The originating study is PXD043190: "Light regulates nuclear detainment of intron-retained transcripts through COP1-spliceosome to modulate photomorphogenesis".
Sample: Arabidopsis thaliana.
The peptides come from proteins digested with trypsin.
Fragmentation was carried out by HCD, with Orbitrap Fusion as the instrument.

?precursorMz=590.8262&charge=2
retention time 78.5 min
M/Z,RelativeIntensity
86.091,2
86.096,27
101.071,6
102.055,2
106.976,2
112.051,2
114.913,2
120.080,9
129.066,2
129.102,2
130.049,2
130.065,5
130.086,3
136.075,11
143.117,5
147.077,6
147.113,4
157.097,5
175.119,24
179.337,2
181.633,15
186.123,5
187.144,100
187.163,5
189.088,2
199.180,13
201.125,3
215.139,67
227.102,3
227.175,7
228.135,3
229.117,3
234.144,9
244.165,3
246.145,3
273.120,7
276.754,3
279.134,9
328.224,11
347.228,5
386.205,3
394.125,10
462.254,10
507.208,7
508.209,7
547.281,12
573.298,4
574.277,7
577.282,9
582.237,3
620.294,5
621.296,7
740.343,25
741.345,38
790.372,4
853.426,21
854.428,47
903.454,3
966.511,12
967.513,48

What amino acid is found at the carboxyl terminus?
K, that is, lysine.

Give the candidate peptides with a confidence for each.
1. TLIIYDDLSK, 99%

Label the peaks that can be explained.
{"86.096": "imm L/I", "129.102": "y1-H2O", "130.086": "y1-NH3", "136.075": "imm Y", "147.113": "y1", "187.144": "a2", "199.180": "internal LI-CO", "201.125": "internal LS", "215.139": "b2", "227.175": "internal LI", "229.117": "internal DL", "234.144": "y2", "328.224": "b3", "347.228": "y3", "394.125": "internal YDD", "462.254": "y4", "507.208": "internal IYDD", "577.282": "y5", "740.343": "y6", "853.426": "y7", "966.511": "y8"}

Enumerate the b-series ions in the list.
b2 and b3.